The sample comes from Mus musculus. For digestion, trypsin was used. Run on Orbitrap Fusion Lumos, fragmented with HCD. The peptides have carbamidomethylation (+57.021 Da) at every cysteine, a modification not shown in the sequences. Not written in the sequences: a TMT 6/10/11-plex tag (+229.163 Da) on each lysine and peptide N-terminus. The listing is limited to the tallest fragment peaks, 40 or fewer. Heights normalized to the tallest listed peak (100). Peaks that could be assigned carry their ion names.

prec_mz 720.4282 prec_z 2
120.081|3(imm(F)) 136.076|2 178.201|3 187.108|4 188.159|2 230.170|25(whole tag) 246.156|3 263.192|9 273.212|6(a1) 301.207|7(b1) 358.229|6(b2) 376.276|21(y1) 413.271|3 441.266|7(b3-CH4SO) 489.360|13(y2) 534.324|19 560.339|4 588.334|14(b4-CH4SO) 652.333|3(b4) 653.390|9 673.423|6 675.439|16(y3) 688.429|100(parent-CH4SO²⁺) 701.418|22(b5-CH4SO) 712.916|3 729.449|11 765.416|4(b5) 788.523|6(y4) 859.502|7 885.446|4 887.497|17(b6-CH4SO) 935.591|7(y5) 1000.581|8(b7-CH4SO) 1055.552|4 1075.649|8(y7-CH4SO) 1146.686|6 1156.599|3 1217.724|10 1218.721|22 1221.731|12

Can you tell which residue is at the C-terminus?
Lysine (K).

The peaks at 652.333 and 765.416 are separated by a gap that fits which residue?
A difference of 113.083 is observed; it matches leucine or isoleucine (L/I), residue mass 113.084.

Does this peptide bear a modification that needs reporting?
Yes, record oxidation on M3.

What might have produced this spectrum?
AGM[+15.9949]FLWIK [99%]

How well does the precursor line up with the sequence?
Computed m/z 720.4279, giving +0.4 ppm error.

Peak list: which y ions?
y1, y2, y3, y4 and y5.

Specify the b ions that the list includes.
b1, b2, b4 and b5.